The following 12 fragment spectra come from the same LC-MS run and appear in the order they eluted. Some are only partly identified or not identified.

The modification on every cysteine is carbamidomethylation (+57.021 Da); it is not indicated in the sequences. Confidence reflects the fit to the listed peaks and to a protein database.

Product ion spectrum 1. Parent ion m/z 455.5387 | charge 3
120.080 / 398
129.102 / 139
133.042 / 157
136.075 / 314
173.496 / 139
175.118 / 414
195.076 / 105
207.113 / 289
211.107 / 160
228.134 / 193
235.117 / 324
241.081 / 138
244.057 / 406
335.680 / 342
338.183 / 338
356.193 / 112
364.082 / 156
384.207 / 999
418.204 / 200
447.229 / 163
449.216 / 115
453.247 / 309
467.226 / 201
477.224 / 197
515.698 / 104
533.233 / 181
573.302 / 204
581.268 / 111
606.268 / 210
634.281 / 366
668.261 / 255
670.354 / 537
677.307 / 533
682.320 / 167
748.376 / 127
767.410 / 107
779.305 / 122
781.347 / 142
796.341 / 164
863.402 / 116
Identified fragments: 338.183: y(3)-H2O | 453.247: y(4) | 228.134: b(2) | 211.107: b(2)-NH3 | 133.042: immonium C(cam) | 748.376: y(7) | 863.402: y(8) | 356.193: y(3)
Leading candidate: VQGGCDGTHPHLS - probable

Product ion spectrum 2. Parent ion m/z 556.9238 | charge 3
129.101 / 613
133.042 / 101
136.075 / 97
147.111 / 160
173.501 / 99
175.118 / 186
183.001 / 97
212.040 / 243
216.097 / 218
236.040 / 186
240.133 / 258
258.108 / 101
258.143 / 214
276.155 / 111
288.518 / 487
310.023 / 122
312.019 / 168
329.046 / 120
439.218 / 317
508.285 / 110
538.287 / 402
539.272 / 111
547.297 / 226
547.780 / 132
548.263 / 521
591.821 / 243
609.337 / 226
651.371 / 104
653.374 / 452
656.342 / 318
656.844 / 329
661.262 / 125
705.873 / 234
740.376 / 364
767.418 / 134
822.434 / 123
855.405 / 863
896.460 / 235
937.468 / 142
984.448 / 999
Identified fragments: 129.101: y(1)-H2O | 538.287: y(4) | 439.218: y(3) | 258.143: y(2)-H2O | 147.111: y(1) | 937.468: y(8) | 661.262: b(5) | 822.434: y(7) | 276.155: y(2) | 651.371: y(5) | 133.042: a(1) | 136.075: immonium Y
Leading candidate: CQKEDAN(deam)GNIVYEK - secure

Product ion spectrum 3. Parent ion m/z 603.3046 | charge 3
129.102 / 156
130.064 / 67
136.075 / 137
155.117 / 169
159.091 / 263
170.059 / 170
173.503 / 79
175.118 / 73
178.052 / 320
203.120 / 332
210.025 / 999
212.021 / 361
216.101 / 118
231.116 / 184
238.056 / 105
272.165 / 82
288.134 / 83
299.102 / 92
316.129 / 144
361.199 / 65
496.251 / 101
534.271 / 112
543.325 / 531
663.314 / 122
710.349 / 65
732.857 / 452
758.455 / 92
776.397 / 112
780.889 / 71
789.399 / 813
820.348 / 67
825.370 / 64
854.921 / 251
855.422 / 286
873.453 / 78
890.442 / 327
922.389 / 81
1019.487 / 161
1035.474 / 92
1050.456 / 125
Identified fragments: 789.399: y(15)^2 | 543.325: y(5) | 732.857: y(14)^2 | 203.120: a(2) | 855.422: y(16)^2 M+1 | 854.921: y(16)^2 | 231.116: b(2) | 1050.456: b(10) | 758.455: y(7) | 272.165: y(5)^2 | 175.118: y(1) | 780.889: y(15)-NH3^2
Leading candidate: VMLGETNPADSKPGTIR and a sodium ion in place of a proton (+21.982 Da), position not fixed by the fragments - uncertain

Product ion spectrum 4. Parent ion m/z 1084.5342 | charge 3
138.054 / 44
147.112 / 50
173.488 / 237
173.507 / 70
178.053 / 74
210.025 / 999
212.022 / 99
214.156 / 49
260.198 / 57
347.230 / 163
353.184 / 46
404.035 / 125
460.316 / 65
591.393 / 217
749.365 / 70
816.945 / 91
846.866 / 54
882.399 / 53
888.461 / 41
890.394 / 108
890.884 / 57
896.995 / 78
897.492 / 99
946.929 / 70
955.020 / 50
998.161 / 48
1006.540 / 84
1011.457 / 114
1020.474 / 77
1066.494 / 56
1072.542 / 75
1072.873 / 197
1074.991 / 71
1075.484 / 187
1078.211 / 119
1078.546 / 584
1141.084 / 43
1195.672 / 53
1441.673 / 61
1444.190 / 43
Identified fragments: 1078.546: prec-H2O^3 M+1 | 1075.484: b(19)-NH3^2 | 347.230: y(3) | 1078.211: prec-H2O^3 | 1011.457: b(18)-NH3^2 | 897.492: y(17)^2 M+1 | 896.995: y(17)^2 | 1074.991: b(19)-H2O^2 | 946.929: b(17)-NH3^2 | 460.316: y(4) | 260.198: y(2) | 846.866: b(15)-NH3^2 | 1195.672: y(11)-NH3 | 147.112: y(1) | 214.156: a(2) | 353.184: b(3)-NH3 | 1444.190: b(26)-NH3^2 | 888.461: y(17)-NH3^2
Leading candidate: QLQDQDKDKEDDGGHSLEQPGQQTLISLK via the M+1 peak - uncertain

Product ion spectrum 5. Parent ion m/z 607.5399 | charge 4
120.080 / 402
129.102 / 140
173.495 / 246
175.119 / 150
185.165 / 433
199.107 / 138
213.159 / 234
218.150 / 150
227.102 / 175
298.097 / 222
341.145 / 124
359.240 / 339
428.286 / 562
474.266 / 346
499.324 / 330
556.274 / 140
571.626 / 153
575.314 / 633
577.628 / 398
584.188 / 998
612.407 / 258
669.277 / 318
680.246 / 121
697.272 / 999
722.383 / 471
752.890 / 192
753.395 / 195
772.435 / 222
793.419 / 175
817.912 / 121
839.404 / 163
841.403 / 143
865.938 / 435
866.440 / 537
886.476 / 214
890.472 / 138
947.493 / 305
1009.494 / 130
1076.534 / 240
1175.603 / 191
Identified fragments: 697.272: b(6) | 584.188: b(5) | 575.314: y(5) | 866.440: y(16)^2 M+1 | 722.383: y(6) | 865.938: y(16)^2 | 120.080: immonium F | 577.628: y(16)^3 | 474.266: y(4) | 359.240: y(3) | 669.277: a(6) | 947.493: y(9) | 1076.534: y(10) | 298.097: b(2) | 753.395: y(14)^2 M+1 | 752.890: y(14)^2 | 1175.603: y(11) | 793.419: y(7) | 227.102: int. PE | 175.119: y(1) | 556.274: int. PENSK | 199.107: int. PE-CO | 890.472: y(8) | 341.145: int. PEN | 680.246: b(6)-NH3
Leading candidate: HCNN(deam)GIPENSKVEGPAFTDAIR - favoured; else HCN(deam)NGIPENSKVEGPAFTDAIR - outside chance
Positional isomers that this scan does not fully resolve.

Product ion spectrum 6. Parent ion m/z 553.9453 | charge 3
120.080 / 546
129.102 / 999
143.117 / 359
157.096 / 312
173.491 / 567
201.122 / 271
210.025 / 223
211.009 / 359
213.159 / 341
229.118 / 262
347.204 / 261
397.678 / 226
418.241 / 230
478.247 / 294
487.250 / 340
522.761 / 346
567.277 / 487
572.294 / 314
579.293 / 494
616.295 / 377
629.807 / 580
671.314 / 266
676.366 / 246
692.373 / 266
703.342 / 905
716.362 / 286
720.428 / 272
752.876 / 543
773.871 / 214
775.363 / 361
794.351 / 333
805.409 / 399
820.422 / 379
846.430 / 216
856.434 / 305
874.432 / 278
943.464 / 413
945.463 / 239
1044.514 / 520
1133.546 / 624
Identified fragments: 129.102: y(1)-H2O | 1133.546: y(11) | 1044.514: b(10) | 567.277: y(11)^2 | 616.295: y(6) | 775.363: b(7) | 487.250: y(5) | 856.434: b(8)-H2O | 716.362: y(14)^2 | 874.432: b(8) | 201.122: a(2) | 229.118: b(2) | 945.463: b(9) | 846.430: a(8) | 773.871: y(15)^2
Leading candidate: LDANIPEVAVEGPEGK, carrying a sodium ion in place of a proton (+21.982 Da) at an undetermined site - probable

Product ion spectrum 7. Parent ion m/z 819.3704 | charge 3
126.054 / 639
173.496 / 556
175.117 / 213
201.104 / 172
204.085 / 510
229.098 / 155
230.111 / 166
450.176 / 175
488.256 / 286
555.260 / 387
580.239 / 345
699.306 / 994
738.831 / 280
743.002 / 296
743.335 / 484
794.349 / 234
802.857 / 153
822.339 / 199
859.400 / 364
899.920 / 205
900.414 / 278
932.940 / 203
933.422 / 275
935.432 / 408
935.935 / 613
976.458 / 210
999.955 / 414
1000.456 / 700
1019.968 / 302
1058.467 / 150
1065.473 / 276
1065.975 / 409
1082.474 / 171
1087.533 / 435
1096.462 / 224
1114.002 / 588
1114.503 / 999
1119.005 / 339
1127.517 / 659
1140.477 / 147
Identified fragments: 1114.503: y(19)^2 M+1 | 1000.456: y(17)^2 M+1 | 1127.517: b(11)-H2O | 935.935: y(16)^2 M+1 | 1114.002: y(19)^2 | 743.335: y(19)^3 M+1 | 1087.533: y(9) | 999.955: y(17)^2 | 1065.975: y(18)^2 M+1 | 935.432: y(16)^2 | 743.002: y(19)^3 | 488.256: y(4) | 900.414: y(15)^2 M+1 | 1065.473: y(18)^2 | 175.117: y(1) | 899.920: y(15)^2 | 230.111: b(3)
Leading candidate: GATPMEACTIISDPTCQIAQNR plus a sodium ion in place of a proton (+21.982 Da), site not determined - uncertain

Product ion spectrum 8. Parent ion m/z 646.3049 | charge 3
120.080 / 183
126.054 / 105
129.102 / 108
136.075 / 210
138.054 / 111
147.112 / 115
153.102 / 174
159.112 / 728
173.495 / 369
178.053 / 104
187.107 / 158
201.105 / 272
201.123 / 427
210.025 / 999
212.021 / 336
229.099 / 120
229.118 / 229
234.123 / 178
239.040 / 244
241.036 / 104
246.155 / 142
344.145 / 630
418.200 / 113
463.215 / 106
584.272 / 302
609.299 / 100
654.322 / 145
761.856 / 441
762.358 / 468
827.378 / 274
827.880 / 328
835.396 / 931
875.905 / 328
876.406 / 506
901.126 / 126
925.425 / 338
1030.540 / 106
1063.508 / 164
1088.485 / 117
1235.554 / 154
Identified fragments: 159.112: a(2) | 876.406: y(16)^2 M+1 | 762.358: y(14)^2 M+1 | 761.856: y(14)^2 | 925.425: y(9) | 875.905: y(16)^2 | 827.880: y(15)^2 M+1 | 584.272: y(16)^3 | 827.378: y(15)^2 | 136.075: immonium Y | 120.080: immonium F | 187.107: b(2) | 1235.554: y(11) | 1088.485: y(10) | 147.112: y(1) | 129.102: y(1)-H2O | 463.215: y(9)^2
Leading candidate: SVPMSTVFYPSDGVATEK with a sodium ion in place of a proton (+21.982 Da) (unlocalised) - uncertain

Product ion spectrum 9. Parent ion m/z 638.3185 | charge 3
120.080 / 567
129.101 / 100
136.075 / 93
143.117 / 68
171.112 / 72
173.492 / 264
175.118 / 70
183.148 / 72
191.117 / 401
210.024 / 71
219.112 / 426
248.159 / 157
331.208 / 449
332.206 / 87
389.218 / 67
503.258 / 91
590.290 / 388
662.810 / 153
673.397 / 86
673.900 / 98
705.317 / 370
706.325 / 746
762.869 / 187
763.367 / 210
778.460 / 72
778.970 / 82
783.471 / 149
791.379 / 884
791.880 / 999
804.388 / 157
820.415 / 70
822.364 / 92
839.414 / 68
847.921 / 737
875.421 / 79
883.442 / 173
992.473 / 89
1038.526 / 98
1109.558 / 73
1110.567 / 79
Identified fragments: 791.880: y(16)^2 M+1 | 791.379: y(16)^2 | 706.325: y(14)^2 | 847.921: y(17)^2 | 120.080: immonium F | 331.208: y(3) | 219.112: b(2) | 191.117: a(2) | 590.290: y(6) | 705.317: y(7) | 763.367: y(15)^2 M+1 | 762.869: y(15)^2 | 883.442: y(18)^2 | 804.388: y(8) | 662.810: y(13)^2 | 1038.526: b(10) | 503.258: y(5) | 1110.567: b(11) M+1 | 875.421: y(9) | 1109.558: b(11) | 171.112: int. LG | 175.118: y(1) | 839.414: y(17)-NH3^2 | 143.117: int. LG-CO | 389.218: b(4)
Leading candidate: FALGISAINEAVDSGDVGR with a sodium ion in place of a proton (+21.982 Da) (unlocalised) - probable

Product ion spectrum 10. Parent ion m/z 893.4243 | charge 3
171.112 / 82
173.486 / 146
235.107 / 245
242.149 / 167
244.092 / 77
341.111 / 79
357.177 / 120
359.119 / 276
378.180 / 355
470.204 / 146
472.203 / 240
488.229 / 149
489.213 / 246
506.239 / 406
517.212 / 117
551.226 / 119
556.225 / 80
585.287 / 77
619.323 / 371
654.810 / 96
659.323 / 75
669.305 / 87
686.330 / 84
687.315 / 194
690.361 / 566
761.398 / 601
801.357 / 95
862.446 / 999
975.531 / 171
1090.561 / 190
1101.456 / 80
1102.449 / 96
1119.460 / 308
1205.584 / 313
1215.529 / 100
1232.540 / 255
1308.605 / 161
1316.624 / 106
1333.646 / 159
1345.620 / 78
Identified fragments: 862.446: y(8) | 761.398: y(7) | 690.361: y(6) | 506.239: y(4) | 619.323: y(5) | 378.180: y(3) | 1205.584: y(11) | 1119.460: b(11) | 359.119: int. QDD | 1232.540: b(12) | 489.213: y(4)-NH3 | 472.203: int. LQDD | 687.315: b(7) | 1090.561: y(10) | 975.531: y(9) | 242.149: int. LQ | 1333.646: y(12) | 488.229: y(4)-H2O | 357.177: b(4) | 517.212: b(5) | 1316.624: y(12)-NH3 | 801.357: b(8) | 669.305: b(7)-H2O | 171.112: b(2) | 1101.456: b(11)-H2O | 1345.620: b(13) | 244.092: int. QD | 659.323: a(7)
Leading candidate: AVN(deam)ACGINCSALLQDDITAAIQCAK - probable

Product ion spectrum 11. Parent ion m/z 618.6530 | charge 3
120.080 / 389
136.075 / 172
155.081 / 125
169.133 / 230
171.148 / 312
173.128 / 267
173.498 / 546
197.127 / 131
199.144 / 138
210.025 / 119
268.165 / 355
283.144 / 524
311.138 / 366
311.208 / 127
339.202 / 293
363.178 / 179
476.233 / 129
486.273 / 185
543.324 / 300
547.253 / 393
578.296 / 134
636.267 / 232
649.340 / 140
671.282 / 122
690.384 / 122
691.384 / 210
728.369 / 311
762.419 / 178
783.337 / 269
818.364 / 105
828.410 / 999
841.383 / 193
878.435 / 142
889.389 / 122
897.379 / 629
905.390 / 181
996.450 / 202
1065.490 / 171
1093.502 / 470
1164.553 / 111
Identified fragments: 828.410: y(15)^2 | 120.080: immonium F | 171.148: a(2) | 728.369: y(13)^2 | 543.324: y(5) | 1065.490: b(10) | 199.144: b(2) | 690.384: y(6) | 1164.553: b(11)
Leading candidate: VVAEPTSLMDVFPTVAR, carrying a sodium ion in place of a proton (+21.982 Da) at an undetermined site - uncertain

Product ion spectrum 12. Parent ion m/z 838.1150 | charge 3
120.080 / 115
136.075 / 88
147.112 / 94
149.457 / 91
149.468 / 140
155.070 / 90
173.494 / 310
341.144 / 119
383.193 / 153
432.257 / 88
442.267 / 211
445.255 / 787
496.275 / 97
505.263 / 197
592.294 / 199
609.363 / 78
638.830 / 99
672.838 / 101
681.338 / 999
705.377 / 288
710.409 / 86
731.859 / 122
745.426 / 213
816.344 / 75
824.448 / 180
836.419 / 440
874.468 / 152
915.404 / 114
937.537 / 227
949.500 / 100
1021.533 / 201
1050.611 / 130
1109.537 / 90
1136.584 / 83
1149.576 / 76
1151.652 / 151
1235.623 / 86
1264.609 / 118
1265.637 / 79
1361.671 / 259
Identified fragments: 681.338: y(12)^2 | 836.419: y(15)-NH3^2 | 1361.671: y(12) | 937.537: b(9) | 745.426: y(7) | 442.267: b(4) | 1021.533: y(9) | 824.448: b(8) | 383.193: int. PVAD | 874.468: y(8) | 1151.652: b(11) | 1050.611: b(10) | 731.859: y(13)^2 | 341.144: int. PN(deam)Q | 1264.609: y(11) | 120.080: immonium F | 672.838: y(12)-NH3^2 | 496.275: int. PVADI | 432.257: y(4) | 609.363: int. PVADII | 1149.576: y(10)
Leading candidate: DKVVPVADIITPN(deam)QFEAELLSGR - probable

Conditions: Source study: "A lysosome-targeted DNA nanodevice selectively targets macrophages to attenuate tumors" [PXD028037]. Material from Mus musculus was analysed. Cells lysed in 4% sodium deoxycholate, reduced with DTT, alkylated with iodoacetamide, trypsin digested overnight, SDC removed by TFA precipitation, desalted on Oasis HLB µElution plate; LC-MS/MS on Orbitrap Fusion Lumos. The protease used was trypsin. Fragmentation: HCD; instrument: Orbitrap Fusion Lumos.